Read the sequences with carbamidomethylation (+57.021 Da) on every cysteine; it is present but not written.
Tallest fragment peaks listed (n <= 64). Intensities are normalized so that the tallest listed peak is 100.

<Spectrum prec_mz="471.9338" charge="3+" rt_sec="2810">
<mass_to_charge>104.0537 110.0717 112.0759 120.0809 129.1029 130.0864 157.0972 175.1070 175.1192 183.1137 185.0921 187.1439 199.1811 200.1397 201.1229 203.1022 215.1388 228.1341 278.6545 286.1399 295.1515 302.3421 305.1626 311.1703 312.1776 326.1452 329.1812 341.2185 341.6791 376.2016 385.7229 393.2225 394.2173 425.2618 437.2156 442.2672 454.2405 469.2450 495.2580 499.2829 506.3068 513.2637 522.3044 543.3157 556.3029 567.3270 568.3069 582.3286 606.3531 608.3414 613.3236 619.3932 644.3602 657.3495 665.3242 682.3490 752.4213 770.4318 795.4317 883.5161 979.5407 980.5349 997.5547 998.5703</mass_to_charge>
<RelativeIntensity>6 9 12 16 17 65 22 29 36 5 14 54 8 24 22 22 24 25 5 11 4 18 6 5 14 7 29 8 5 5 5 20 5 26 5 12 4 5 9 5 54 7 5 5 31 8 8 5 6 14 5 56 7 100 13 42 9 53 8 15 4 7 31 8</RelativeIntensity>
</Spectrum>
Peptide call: TTTINILTMLHR
Probability correct: 99%
Calculated mass: 1412.7810 Da; Error: -1.0 ppm; Bond coverage: 9 of 11; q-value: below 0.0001; Measured neutral mass: 1412.780 Da; Order not fixed by the main ion series: T3-I4
Fragment assignments: Imm-M (104.0537), Imm-H (110.0717), a2 (175.1070), y1 (175.1192), b2-H2O (185.0921), internal-TI-CO (187.1439), internal-IN-CO (200.1397), b2 (203.1022), internal-TI (215.1388), internal-IN (228.1341), y4^2+ (278.6545), b3-H2O (286.1399), y2-NH3 (295.1515), y2 (312.1776), y5^2+ (329.1812), internal-INI (341.2185), y6^2+ (385.7229), y3 (425.2618), y7^2+ (442.2672), y8^2+ (499.2829), b5-H2O (513.2637), y4 (556.3029), y10^2+ (606.3531), b6 (644.3602), y5 (657.3495), y6-H2O (752.4213), y6 (770.4318), y7 (883.5161), y8-H2O (979.5407), y8-NH3 (980.5349), y8 (997.5547)

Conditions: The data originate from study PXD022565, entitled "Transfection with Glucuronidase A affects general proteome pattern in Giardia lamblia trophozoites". Sampled organism(s): Giardia duodenalis assemblage B. Sample conditions: strain: WBC6; material: trophozoites; genotype: wild type (untransfected); medium: modified TYI-S-33. Digestion was done with trypsin. Instrument: Q Exactive HF (fragmentation by HCD).